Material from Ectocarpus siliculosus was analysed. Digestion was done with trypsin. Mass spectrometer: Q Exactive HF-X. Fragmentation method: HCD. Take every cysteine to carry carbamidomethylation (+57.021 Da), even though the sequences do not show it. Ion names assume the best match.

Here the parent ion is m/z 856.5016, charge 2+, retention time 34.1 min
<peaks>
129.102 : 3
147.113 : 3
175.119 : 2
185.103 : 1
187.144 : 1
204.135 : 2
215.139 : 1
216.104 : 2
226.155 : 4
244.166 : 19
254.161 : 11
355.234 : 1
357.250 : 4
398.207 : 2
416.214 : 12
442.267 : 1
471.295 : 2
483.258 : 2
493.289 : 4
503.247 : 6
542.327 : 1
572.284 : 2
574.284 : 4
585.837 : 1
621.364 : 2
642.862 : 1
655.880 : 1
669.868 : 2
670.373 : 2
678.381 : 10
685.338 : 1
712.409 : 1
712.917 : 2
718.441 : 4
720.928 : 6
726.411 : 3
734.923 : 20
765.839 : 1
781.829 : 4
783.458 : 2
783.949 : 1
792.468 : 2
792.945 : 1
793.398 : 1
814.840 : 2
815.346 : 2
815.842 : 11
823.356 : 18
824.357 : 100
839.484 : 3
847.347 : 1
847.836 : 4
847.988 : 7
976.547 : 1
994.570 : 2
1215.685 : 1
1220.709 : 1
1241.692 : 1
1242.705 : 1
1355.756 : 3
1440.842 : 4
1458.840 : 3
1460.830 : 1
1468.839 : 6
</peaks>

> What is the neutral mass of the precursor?
Using (m/z − 1.00728) × 2, the mass is 1710.989 Da.

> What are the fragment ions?
b15^2 at 734.923 | y2 at 244.166 | b2 at 254.161 | b14^2 at 678.381 | precursor-17^2 at 847.988 | b15 at 1468.839 | b5 at 493.289 | y2-18 at 226.155 | b7 at 718.441 | a15 at 1440.842 | y3 at 357.250 | b15-17^2 at 726.411 | y15 at 1458.840 | y1-18 at 129.102 | y1 at 147.113 | b14 at 1355.756 | y4 at 471.295 | y10 at 994.570 | b13^2 at 621.364 | b14-17^2+i at 670.373 | b14-17^2 at 669.868 | y5 at 542.327 | b12^2 at 585.837

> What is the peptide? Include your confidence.
PRPAAPKPAGNIANLPK, confident